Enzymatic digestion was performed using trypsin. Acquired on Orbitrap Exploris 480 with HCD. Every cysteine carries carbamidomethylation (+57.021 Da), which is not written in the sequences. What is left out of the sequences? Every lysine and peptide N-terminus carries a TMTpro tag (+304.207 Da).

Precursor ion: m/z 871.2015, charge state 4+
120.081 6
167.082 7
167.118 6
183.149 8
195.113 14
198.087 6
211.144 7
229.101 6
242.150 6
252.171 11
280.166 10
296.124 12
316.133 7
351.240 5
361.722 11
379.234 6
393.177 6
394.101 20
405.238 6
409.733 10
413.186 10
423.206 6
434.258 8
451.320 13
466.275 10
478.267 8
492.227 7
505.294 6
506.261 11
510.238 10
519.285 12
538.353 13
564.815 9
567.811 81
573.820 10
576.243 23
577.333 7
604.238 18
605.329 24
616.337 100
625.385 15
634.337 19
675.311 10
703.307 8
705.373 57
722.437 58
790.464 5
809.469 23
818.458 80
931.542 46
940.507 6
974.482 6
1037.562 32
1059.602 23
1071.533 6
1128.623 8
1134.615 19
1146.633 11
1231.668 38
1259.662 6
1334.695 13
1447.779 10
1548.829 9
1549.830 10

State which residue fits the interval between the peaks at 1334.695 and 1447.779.
A difference of 113.084 is observed; it matches leucine or isoleucine (L/I), residue mass 113.084.

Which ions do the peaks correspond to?
616.337	y9++
567.811	y8++
818.458	b5
722.437	y4
705.373	b4
931.542	b6
1231.668	y9
1037.562	y7
809.469	y5
1059.602	b7
394.101	internal-PES[+79.9663]
634.337	b3
1134.615	y8
604.238	internal-PES[+79.9663]PI
625.385	y3
195.113	internal-PP
1334.695	b10
538.353	y2
451.320	y1
519.285	y7++
1146.633	b8
361.722	y4++
1549.830	b12 M+1
510.238	internal-PPPMS
1447.779	b11
413.186	internal-PPMS
1548.829	b12
434.258	b1
1128.623	b8-H2O
183.149	internal-PI-CO
703.307	internal-PES[+79.9663]PIV
316.133	internal-PMS
211.144	internal-PI
940.507	y6
1259.662	b9-H2O
167.118	internal-PP-CO
505.294	b2
423.206	internal-PPPM
405.238	y5++
242.150	internal-LQ
229.101	internal-PM
790.464	a5

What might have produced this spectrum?
EAEALLQSMGLTPES[+79.9663]PIVPPPMSPSSK
Estimated confidence: 90%
Competing matches: EAEALLQSMGLT[+79.9663]PESPIVPPPMSPSSK, 5%

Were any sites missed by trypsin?
No site was missed.

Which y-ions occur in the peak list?
y1, y2, y3, y4, y5, y6, y7, y8 and y9.

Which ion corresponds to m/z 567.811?
The identity of the m/z 567.811 peak is y8++: the last 8 residues (PPMSPSSK), charge 2+.

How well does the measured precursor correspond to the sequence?
The calculated m/z is 871.2018, so the error is -0.4 ppm.